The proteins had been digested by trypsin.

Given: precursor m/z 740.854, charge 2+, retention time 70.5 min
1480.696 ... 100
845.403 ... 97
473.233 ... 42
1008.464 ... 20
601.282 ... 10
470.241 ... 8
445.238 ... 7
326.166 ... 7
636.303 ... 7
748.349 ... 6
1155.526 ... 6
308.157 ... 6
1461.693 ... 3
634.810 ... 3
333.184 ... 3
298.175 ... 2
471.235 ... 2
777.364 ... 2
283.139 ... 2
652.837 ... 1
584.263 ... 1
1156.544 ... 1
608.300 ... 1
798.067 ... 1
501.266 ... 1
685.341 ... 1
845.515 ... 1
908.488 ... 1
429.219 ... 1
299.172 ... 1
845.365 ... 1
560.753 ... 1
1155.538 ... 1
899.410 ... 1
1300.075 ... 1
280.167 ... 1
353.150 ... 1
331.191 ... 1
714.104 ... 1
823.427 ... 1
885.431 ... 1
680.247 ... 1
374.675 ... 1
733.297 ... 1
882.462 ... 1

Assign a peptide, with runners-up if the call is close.
(pyro)-QTIFYPFMHASR
ID confidence: very strong

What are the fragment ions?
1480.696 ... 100 precursor
845.403 ... 97 y7
473.233 ... 42 b4
1008.464 ... 20 y8
601.282 ... 10 y5
470.241 ... 8 y4
445.238 ... 7 a4
326.166 ... 7 b3
636.303 ... 7 b5
748.349 ... 6 y6
1155.526 ... 6 ?
308.157 ... 6 b3-H2O
1461.693 ... 3 ?
634.810 ... 3 y10++
333.184 ... 3 y3
298.175 ... 2 a3
471.235 ... 2 ?
777.364 ... 2 ?
283.139 ... 2 ?
652.837 ... 1 ?
584.263 ... 1 y5-NH3
1156.544 ... 1 y9 13C
608.300 ... 1 a5
798.067 ... 1 ?
501.266 ... 1 ?
685.341 ... 1 y11++
845.515 ... 1 ?
908.488 ... 1 ?
429.219 ... 1 ?
299.172 ... 1 ?
845.365 ... 1 ?
560.753 ... 1 ?
1155.538 ... 1 y9
899.410 ... 1 ?
1300.075 ... 1 ?
280.167 ... 1 ?
353.150 ... 1 ?
331.191 ... 1 ?
714.104 ... 1 ?
823.427 ... 1 ?
885.431 ... 1 ?
680.247 ... 1 ?
374.675 ... 1 y6++
733.297 ... 1 ?
882.462 ... 1 ?

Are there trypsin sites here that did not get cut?
None.